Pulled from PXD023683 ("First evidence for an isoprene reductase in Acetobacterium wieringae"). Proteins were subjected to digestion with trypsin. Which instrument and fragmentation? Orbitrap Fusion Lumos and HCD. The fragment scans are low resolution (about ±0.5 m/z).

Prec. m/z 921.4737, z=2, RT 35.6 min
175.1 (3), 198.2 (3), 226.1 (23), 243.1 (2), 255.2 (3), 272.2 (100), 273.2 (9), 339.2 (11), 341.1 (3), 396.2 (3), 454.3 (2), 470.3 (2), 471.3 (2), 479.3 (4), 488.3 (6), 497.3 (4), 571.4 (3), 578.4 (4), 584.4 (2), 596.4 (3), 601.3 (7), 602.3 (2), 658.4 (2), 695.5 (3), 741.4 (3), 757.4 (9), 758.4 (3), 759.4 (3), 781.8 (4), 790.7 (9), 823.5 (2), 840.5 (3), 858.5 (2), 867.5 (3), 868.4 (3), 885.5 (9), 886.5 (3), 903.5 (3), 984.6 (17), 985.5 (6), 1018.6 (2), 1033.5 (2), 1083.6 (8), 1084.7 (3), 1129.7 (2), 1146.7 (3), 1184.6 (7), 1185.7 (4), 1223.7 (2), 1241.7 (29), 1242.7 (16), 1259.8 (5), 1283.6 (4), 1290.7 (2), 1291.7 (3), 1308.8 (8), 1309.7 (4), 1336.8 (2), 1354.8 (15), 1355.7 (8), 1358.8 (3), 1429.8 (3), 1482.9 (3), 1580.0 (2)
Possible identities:
  FDPQLGTVVQGEIADPR (confident, 99%)
Formula: C81H128N22O27
Calculated mass: 1840.9319 Da
Precursor error: +0.5 ppm
Observed mass: 1840.933 Da
Residues whose order the peaks leave open: F1-D2, G11-E12, I13-D15
Fragment ions: [(272.2, "y2"), (1241.7, "y12"), (984.6, "y9"), (1242.7, "y12 isotope"), (1354.8, "y13"), (885.5, "y8"), (757.4, "y7"), (790.7, "y15^2+"), (1083.6, "y10"), (1355.7, "y13 isotope"), (601.3, "b5"), (1184.6, "y11"), (985.5, "y9 isotope"), (488.3, "b4"), (1185.7, "y11 isotope"), (840.5, "b8-H2O"), (1084.7, "y10 isotope"), (886.5, "y8 isotope"), (758.4, "y7 isotope"), (1482.9, "y14"), (175.1, "y1"), (759.4, "b7"), (571.4, "y5"), (867.5, "y8-H2O"), (255.2, "y2-NH3"), (741.4, "b7-H2O"), (584.4, "b5-NH3"), (471.3, "b4-NH3"), (1580.0, "y15"), (1223.7, "y12-H2O"), (858.5, "b8"), (658.4, "b6"), (602.3, "b5 isotope"), (1336.8, "y13-H2O"), (470.3, "b4-H2O")]